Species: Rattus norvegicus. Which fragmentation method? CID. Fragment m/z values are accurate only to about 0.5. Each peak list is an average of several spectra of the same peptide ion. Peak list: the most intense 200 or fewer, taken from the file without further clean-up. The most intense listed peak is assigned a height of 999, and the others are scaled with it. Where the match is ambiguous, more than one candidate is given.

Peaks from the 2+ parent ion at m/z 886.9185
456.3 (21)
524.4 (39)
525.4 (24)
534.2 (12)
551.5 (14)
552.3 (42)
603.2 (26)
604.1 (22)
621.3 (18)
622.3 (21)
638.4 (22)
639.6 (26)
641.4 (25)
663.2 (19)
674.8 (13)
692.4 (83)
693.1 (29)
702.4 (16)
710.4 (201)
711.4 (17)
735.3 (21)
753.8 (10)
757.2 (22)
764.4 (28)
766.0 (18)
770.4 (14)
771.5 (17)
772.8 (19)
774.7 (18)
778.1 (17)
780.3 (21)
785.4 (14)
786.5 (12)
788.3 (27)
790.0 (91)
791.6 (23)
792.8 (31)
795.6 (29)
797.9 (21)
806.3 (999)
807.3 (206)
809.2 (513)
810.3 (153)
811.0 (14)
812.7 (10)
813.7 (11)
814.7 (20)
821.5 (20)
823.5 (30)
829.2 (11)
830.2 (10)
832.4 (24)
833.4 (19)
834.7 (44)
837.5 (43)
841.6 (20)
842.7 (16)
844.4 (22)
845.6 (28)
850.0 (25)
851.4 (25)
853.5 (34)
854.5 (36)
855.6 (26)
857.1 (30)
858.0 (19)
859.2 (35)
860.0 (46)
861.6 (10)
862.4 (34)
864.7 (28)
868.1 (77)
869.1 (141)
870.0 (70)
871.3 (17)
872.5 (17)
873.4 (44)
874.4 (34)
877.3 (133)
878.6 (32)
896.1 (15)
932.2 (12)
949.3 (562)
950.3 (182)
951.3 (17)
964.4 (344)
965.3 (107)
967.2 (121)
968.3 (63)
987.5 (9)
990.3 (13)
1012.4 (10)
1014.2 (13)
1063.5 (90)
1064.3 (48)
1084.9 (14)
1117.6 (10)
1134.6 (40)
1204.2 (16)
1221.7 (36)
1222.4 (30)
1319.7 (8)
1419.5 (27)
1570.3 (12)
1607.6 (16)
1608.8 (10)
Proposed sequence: Q(pyro)NQPTSAVSAPASSETSK, probability 99%
Modifications: cyclisation to pyroglutamate on Q1
Elemental formula: C72H117N21O31
Explained intensity: 67%
Bonds covered: 9 of 17
What each peak is: 638.4 [y6], 806.3 [y8], 877.3 [y9], 964.4 [y10], 1063.5 [y11], 1134.6 [y12], 1221.7 [y13], 1419.5 [y15], 552.3 [b5], 809.2 [b8], 967.2 [b10], 1222.4 [b13], 788.3 [y8-H2O], 859.2 [y9-H2O], 622.3 [b6-NH3], 693.1 [b7-NH3], 949.3 [b10-H2O], 692.4 [b7-H2O or y7-NH3], 710.4 [b7 or y15 2+], 807.3 [y8 iso1], 810.3 [b8 iso1], 950.3 [b10-H2O iso1], 965.3 [y10 iso1], 968.3 [b10 iso1]